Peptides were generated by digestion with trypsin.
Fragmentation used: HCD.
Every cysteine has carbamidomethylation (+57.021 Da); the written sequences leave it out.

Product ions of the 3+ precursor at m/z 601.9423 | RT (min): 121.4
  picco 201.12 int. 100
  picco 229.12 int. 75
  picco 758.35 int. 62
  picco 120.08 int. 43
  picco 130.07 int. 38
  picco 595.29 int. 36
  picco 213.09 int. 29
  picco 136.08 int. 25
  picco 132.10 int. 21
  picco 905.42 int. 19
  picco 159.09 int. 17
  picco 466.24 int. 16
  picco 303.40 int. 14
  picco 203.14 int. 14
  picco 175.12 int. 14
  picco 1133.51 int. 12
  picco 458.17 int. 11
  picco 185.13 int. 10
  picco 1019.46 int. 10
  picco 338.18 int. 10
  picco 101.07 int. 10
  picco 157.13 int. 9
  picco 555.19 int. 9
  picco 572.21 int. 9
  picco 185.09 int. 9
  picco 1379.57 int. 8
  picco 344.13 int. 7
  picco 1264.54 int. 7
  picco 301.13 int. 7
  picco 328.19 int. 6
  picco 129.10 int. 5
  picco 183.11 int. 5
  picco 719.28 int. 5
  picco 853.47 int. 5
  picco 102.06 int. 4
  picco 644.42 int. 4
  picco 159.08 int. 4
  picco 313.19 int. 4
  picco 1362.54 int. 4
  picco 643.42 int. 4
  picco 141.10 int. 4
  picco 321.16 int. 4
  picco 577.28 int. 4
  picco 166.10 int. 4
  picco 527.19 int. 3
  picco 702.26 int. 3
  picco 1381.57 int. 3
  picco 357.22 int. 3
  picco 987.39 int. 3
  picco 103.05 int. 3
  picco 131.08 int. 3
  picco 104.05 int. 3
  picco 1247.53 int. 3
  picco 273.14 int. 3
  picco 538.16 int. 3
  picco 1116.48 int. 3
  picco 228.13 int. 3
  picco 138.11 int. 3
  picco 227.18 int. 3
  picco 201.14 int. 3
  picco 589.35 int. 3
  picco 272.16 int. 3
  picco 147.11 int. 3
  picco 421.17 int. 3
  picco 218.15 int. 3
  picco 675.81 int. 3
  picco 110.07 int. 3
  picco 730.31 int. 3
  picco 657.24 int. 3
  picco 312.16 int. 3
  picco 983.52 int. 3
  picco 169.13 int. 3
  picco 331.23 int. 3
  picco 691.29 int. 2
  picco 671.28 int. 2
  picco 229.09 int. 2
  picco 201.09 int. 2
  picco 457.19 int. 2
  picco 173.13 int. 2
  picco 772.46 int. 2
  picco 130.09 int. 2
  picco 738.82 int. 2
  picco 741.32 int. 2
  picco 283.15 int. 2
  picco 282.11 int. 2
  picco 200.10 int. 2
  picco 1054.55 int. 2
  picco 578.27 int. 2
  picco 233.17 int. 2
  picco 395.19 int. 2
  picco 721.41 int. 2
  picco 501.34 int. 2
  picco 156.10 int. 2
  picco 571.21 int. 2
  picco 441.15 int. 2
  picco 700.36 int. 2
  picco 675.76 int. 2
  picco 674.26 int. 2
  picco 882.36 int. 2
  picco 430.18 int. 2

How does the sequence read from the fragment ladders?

The neutral mass of the precursor (m/z 601.9423, 3+) is 1802.805 Da.

The y-ion series, read from the C-terminus, with a start of 19.018 (water plus a proton):
y1 175.12: +156.10 = R
y2 338.18: +163.06 = Y
y3 466.24: +128.06 = Q
y4 595.29: +129.05 = E
y5 758.35: +163.06 = Y
y6 905.42: +147.07 = F
y7 1019.46: +114.04 = N
y8 1133.51: +114.05 = N
y9 1264.54: +131.03 = M
y10 1379.57: +115.03 = D
Interval from the last y ion to the full peptide (MH+): 424.24 = a gap of unknown composition

b fragments, read from the N-terminus, starting with one proton (1.007):
b2 229.12: +228.11 = a gap, perhaps D + L/I, or E + V, or M + P
b3 328.19: +99.07 = V

Joining the ladders at b 328.19 and y 1379.57: 97.06 = P

Result: <gap 228.11>VPDMNNFYEQYR, incomplete where a mass is shown.

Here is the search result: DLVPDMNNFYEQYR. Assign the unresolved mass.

228.11 = DL (calculated 228.111)
The peptide's calculated mass is 1802.793 Da.

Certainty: 99%
Ion assignments: y(1)+ (175.12), y(2)+ (338.18), y(3)+ (466.24), y(4)+ (595.29), y(5)+ (758.35), y(6)+ (905.42), y(7)+ (1019.46), y(8)+ (1133.51), y(9)+ (1264.54), y(10)+ (1379.57), y(11)++ (738.82), b(2)+ (229.12), b(3)+ (328.19), y(2)-NH3+ (321.16), y(4)-H2O+ (577.28), y(5)-NH3+ (741.32), y(8)-NH3+ (1116.48), y(9)-NH3+ (1247.53), y(10)-NH3+ (1362.54), y(11)-NH3++ (730.31), a(2)+ (201.12), internal-PD-CO (185.09), internal-PD (213.09), internal-NN (229.09), internal-VPD (312.16), internal-PDM (344.13), internal-YEQ (421.17), internal-PDMN (458.17), internal-PDMNN (572.21), internal-PDMNNF (719.28), imm Q (101.07), imm E (102.06), imm M (104.05), imm F (120.08), imm Y (136.08)